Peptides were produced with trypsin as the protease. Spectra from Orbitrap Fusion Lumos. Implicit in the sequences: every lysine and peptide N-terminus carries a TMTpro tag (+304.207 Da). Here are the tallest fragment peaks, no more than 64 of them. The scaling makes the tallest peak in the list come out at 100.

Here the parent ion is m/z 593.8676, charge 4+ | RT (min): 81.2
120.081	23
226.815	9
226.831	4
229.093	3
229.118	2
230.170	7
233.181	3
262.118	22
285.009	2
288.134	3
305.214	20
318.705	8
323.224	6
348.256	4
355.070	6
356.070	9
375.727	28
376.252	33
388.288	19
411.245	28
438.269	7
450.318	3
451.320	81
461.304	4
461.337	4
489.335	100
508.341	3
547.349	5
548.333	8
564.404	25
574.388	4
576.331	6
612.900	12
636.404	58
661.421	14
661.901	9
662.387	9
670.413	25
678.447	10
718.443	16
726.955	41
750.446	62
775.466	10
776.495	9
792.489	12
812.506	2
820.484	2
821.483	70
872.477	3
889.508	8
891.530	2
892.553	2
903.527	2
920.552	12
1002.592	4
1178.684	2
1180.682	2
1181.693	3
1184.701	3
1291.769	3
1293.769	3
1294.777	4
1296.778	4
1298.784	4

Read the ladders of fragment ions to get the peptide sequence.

The precursor ion at m/z 593.8676 carries charge 4+, so its neutral mass is 2371.441 Da.

y series, reading in from the C-terminus, initial value water plus a proton (19.018):
y1 451.320: +432.302 = K(+304.21)
y2 564.404: +113.084 = L/I
y3 678.447: +114.043 = N
y4 792.489: +114.042 = N
From the final y ion to the full peptide (MH+): 1579.96 = a gap, not read here

b-ion ladder, read starting at the N-terminus, from a single proton (1.007):
b1 376.252: +375.245 = A with the terminal +304.21
b2 489.335: +113.083 = L/I
b3 636.404: +147.069 = F
b4 750.446: +114.042 = N
b5 821.483: +71.037 = A
b6 920.552: +99.069 = V

Given the precursor mass, the b ion at 920.552 and the y ion at 792.489 break bonds that are 660.41 apart: a gap, not read here

What the steps support is ALFNAV(660.41 Da)NNLK; they leave the rest open. L stands for leucine or isoleucine, which have the same mass.

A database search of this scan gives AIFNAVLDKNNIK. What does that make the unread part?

The gap of 660.41 is LDK(tmtpro), calculated 660.413.
The whole peptide comes to 2371.441 Da, against 2371.441 measured.

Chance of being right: 0.99
Fragment ions: y1 at 451.320; y2 at 564.404; y3 at 678.447; y4 at 792.489; y5++ at 612.900; y6++ at 670.413; y7++ at 726.955; y8++ at 776.495; b1 at 376.252; b2 at 489.335; b3 at 636.404; b4 at 750.446; b5 at 821.483; b6 at 920.552; y3-NH3 at 661.421; y4-NH3 at 775.466; y6-NH3++ at 661.901; y7-NH3++ at 718.443; b6-NH3 at 903.527; a1 at 348.256; a2 at 461.337; a6 at 892.553; int NN at 229.093; int LD at 229.118; int FN at 262.118; int KN at 547.349; int DK at 548.333; F immonium at 120.081; intact tag at 305.214